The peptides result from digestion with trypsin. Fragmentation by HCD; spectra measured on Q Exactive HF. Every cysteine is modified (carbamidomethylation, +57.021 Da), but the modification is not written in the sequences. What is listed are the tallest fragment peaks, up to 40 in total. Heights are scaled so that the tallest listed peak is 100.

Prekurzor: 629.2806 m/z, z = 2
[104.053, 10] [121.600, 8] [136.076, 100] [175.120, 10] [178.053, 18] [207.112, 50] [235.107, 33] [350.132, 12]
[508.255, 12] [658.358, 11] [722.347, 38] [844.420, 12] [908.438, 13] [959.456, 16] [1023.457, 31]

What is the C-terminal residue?
Arginine, written R.

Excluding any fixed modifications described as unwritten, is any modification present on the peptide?
Yes. Modification entry: oxidation on M8.

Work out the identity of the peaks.
immonium M 104.05, immonium Y 136.08, y1 175.12, a2 207.11, b2 235.11, b3 350.13, y4 508.26, y6 722.35, y7 908.44, y8-CH4SO 959.46, y8 1023.46

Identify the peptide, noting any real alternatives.
YADWDVVM[Oxidation]SR, 0.99

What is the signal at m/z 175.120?
That peak, m/z 175.120, is y1: the last residue (R), charge 1+.

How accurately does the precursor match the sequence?
The calculated m/z comes out at 629.2821, for an error of -2.3 ppm.

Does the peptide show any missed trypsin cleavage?
It has none.